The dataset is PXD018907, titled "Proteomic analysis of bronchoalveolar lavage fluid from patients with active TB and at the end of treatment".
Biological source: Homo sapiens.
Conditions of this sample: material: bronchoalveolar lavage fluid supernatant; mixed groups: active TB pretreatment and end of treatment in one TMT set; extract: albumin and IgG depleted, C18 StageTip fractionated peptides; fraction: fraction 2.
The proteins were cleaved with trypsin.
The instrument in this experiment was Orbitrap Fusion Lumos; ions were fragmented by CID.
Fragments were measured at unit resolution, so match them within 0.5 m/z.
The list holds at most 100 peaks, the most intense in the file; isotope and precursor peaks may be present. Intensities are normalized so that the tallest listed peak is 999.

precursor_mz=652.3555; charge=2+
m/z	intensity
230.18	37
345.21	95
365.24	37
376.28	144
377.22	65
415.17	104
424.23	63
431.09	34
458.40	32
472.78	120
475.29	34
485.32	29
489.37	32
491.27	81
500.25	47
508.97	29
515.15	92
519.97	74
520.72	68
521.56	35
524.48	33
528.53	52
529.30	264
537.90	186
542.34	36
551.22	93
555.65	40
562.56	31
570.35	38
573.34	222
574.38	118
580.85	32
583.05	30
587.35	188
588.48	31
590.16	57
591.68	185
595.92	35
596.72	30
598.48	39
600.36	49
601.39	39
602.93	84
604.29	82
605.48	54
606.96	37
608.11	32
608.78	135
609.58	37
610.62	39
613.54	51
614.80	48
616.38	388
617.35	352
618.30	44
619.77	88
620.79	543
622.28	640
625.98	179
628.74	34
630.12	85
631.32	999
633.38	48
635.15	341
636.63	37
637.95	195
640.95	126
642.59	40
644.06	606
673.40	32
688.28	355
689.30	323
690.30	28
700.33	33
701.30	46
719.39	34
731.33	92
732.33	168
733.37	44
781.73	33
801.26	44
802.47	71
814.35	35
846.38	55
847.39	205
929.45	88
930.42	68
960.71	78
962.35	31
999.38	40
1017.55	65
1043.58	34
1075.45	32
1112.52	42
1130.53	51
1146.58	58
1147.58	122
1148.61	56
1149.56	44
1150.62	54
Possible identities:
1. [TMT6plex]-DIDDLQSIR	98%
Intensity explained: 13%
Bond coverage: 5 of 8
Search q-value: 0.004
Identified fragments: 616.38 = y5 | 731.33 = y6 | 846.38 = y7 | 345.21 = b1 | 458.40 = b2 | 573.34 = b3 | 688.28 = b4 | 929.45 = b6 | 485.32 = y4-H2O | 1112.52 = b8-NH3